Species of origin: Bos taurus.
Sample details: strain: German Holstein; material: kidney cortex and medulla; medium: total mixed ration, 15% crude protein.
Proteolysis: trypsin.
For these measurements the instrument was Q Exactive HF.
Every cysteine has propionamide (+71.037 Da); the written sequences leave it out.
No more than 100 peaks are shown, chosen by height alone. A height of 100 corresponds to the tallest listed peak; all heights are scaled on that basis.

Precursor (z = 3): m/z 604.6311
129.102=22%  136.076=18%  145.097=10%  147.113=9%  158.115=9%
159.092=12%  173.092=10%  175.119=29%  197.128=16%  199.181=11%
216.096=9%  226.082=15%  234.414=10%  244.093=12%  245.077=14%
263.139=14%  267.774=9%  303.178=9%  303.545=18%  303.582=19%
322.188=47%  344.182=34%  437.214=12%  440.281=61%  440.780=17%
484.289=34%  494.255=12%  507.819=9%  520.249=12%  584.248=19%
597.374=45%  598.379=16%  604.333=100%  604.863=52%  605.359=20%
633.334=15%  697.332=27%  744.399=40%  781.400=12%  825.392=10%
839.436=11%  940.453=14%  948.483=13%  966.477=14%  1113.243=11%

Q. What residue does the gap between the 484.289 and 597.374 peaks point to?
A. The match is leucine or isoleucine (L/I): gap 113.085, residue mass 113.084.

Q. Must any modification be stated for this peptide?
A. Yes. Mods: oxidation on M6 and oxidation on M11.

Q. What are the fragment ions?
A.
mz,ion
175.12,y1
322.19,y2
437.21,y3
584.25,y4
697.33,y5
825.39,y6
484.29,b4
597.37,b5
744.40,b6
494.26,b8++
520.25,y4-CH4SO
633.33,y5-CH4SO
598.38,b5 isotope

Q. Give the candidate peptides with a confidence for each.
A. IRVDIM(ox)ENQIM(ox)DFR
Assignment confidence: 99%

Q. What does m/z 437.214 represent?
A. Assignment for m/z 437.214: y3, i.e. the last 3 residues (DFR), charge 1+.

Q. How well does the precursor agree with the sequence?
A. Compared with the calculated m/z (604.6308), the error amounts to +0.5 ppm.

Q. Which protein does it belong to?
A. Glutathione S-transferase (GSTM3, Q2KIV8), residues 99 to 112.